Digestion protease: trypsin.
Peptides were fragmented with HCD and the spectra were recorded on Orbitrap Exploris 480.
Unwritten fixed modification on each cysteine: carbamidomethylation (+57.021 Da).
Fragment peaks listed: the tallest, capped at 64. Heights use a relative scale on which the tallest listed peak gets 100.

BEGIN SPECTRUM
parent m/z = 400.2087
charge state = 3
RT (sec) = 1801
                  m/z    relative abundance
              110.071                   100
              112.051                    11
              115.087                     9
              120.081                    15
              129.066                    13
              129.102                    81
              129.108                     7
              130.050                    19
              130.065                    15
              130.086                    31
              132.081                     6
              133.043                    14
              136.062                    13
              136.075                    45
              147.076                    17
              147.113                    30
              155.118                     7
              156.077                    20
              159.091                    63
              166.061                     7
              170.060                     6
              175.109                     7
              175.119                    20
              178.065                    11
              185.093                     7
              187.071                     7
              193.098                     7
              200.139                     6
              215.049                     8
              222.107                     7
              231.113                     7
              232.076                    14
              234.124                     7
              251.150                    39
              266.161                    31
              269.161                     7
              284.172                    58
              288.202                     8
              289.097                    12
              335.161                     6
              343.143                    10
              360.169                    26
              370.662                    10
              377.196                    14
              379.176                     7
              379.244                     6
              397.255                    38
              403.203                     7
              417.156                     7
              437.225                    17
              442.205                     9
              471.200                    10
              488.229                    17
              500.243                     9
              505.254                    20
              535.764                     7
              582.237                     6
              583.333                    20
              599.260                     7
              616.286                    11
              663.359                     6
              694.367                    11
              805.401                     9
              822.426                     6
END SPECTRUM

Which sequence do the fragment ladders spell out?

At charge 3+, a precursor m/z of 400.2087 gives a neutral mass of 1197.604 Da.

y ions read from the C-terminal end; the starting point is water plus a proton (19.018):
y1 147.113: +128.095 = K
y2 284.172: +137.059 = H
y3 397.255: +113.083 = L/I
y4 583.333: +186.078 = W
From the last y ion to the whole peptide (MH+): 615.28 = an unread stretch

Start at 1.007 (a proton) and follow the b series from the N-terminus:
b2 200.139: +199.132 = a gap consistent with A + K
b3 360.169: +160.030 = C(+57.02)
b4 488.229: +128.060 = Q
b5 616.286: +128.057 = Q

Result: [199.132]CQQWLHK, incomplete where a mass is shown. L is written for L/I.

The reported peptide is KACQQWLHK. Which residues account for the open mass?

KA accounts for the 199.132 gap (calc. 199.132).
Its calculated mass is 1197.608 Da, and the precursor gives 1197.604.

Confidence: 99%
Fragment assignments: {"110.071": "imm(H)", "129.102": "y1-H2O", "130.086": "y1-NH3", "133.043": "imm(C(cam))", "147.113": "y1", "159.091": "imm(W)", "200.139": "b2", "232.076": "internal AC", "251.150": "internal LH", "266.161": "y2-H2O", "284.172": "y2", "289.097": "internal CQ", "343.143": "b3-NH3", "360.169": "b3", "379.244": "y3-H2O", "397.255": "y3", "417.156": "internal CQQ", "471.200": "b4-NH3", "488.229": "b4", "500.243": "y7^2", "535.764": "y8^2", "583.333": "y4", "599.260": "b5-NH3", "616.286": "b5", "694.367": "y5-NH3", "822.426": "y6-NH3"}